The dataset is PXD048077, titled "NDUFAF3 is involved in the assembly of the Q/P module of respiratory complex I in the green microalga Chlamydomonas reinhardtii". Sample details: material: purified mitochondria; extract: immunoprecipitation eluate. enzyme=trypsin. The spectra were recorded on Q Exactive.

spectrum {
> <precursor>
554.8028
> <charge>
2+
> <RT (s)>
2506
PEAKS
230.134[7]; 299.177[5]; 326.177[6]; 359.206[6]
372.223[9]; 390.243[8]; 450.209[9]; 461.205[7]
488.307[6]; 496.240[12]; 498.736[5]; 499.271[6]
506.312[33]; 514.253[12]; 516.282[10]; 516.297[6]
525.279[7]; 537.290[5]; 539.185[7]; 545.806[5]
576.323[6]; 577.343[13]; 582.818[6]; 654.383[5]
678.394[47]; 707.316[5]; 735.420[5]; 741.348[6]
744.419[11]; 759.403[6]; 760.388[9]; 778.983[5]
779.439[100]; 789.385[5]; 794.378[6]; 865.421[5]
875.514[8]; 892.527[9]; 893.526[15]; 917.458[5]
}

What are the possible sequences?
SELTTAFIAR
Estimated confidence: confident

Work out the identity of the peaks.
{"y4": 506.312, "y5 +A": 577.343, "y6 +T": 678.394, "y7 +T": 779.439, "y8 +L": 892.527, "y8-NH3": 875.514, "b5-H2O": 514.253, "precursor-H2O^2": 545.806}

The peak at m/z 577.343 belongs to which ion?
m/z: 577.343 | Ion: y5 | Description: the last 5 residues (AFIAR), charge 1+